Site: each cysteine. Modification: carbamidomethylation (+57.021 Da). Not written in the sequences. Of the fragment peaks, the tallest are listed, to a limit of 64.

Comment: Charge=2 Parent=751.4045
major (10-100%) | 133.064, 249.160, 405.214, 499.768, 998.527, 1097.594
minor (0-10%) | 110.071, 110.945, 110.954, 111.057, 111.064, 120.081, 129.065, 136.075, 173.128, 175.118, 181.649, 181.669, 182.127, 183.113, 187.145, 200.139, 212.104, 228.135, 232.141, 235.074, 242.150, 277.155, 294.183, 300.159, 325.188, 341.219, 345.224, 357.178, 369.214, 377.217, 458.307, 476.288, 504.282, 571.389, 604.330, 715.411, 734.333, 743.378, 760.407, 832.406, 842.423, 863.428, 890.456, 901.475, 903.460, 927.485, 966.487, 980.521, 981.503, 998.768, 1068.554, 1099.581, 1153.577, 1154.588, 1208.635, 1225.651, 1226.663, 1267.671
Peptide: YLQVPGEQELLGR
Conf.: 0.99
Modified residues: none
Precursor mass error: +0.5 ppm
Intensity explained: 77%
Cleavages seen: 9 of 12
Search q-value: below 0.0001
Precursor neutral mass: 1500.794 Da
Ion assignments: 998.527 y9, 405.214 b3, 249.160 a2, 499.768 y9++, 1097.594 y10, 277.155 b2, 136.075 imm(Y), 200.139 internal QV-CO, 901.475 y8, 175.118 y1, 228.135 internal QV, 981.503 y9-NH3, 1226.663 y11 13C, 1225.651 y11, 504.282 b4, 242.150 internal LQ, 715.411 y6, 476.288 a4, 232.141 y2, 1208.635 y11-NH3, 341.219 internal LQV, 458.307 y4, 604.330 y11-H2O++, 377.217 a3, 980.521 y9-H2O, 345.224 y3, 325.188 internal QVP

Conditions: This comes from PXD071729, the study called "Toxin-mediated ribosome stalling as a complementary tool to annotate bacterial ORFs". The biological material was derived from Mycobacterium tuberculosis H37Rv. Enzymatic digestion was performed using trypsin. Acquisition was done on Orbitrap Eclipse.